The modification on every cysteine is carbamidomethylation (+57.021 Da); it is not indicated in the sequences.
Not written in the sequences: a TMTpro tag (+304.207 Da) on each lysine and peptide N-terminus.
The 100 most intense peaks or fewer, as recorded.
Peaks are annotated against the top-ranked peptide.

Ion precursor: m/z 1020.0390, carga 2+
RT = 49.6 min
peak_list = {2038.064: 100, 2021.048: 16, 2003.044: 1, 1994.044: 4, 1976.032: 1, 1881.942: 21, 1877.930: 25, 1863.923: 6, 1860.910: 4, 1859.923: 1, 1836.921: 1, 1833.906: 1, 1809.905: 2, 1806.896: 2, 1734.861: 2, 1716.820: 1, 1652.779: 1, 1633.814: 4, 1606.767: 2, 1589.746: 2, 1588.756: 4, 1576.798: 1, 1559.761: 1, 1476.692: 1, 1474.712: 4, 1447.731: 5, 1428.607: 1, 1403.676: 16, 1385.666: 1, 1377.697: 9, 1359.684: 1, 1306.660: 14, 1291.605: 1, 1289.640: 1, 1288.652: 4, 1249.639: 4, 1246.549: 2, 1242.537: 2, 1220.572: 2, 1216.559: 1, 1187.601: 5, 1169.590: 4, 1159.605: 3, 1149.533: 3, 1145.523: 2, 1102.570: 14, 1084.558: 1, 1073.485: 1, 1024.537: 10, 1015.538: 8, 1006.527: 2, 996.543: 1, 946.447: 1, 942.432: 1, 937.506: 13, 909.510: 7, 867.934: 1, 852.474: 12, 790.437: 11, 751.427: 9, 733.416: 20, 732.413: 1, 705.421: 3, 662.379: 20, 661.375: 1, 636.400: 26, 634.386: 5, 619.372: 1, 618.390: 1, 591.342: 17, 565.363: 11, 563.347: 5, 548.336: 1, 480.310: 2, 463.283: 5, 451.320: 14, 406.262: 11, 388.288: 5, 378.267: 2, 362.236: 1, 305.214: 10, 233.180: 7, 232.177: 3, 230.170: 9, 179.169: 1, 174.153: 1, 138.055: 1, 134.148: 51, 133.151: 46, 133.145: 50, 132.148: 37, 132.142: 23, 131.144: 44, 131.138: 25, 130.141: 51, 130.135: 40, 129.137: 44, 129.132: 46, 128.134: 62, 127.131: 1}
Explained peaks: y1 +K = 451.320, y2 +N = 565.363, y3 +A = 636.400, y4 +D = 751.427, y5 +T = 852.474, y6 +Y = 1015.538, y7 +S = 1102.570, y8 +F = 1249.639, y9 +G = 1306.660, y10 +A = 1377.697, y12 +QA = 1576.798, y13 +G = 1633.814, b1 +T = 406.262, b2 +G = 463.283, b3 +Q = 591.342, b4 +A = 662.379, b5 +A = 733.416, b6 +G = 790.437, b7 +F = 937.506, b8 +S = 1024.537, b9 +Y = 1187.601, b10 +T = 1288.652, b11 +D = 1403.676, b12 +A = 1474.712, b13 +N = 1588.756, y2-17 = 548.336, y3-18 = 618.390, y3-17 = 619.372, y7-18 = 1084.558, y10-18 = 1359.684, y12-17 = 1559.761, b8-18 = 1006.527, b9-18 = 1169.590, b11-18 = 1385.666, a1 = 378.267, a3 = 563.347, a4 = 634.386, a5 = 705.421, a7 = 909.510, a8 = 996.543, a9 = 1159.605, tag ion = 305.214, reporter ion = 127.131, reporter ion = 128.134, reporter ion = 129.132, reporter ion = 129.137, reporter ion = 130.135, reporter ion = 130.141, reporter ion = 131.138, reporter ion = 131.144, reporter ion = 132.142, reporter ion = 132.148, reporter ion = 133.145, reporter ion = 133.151, reporter ion = 134.148
Leading candidate: TGQAAGFSYTDANK [99%]
Mods: only the fixed ones
Calculated monoisotopic mass: 2038.0617 Da
Error: +0.9 ppm
Matched intensity: 77%
Neutral mass: 2038.063 Da

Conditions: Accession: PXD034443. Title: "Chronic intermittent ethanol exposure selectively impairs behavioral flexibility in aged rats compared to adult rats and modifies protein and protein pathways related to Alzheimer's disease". The sample analysed here came from Rattus norvegicus. The proteins underwent trypsin digestion. Measured on Q Exactive HF.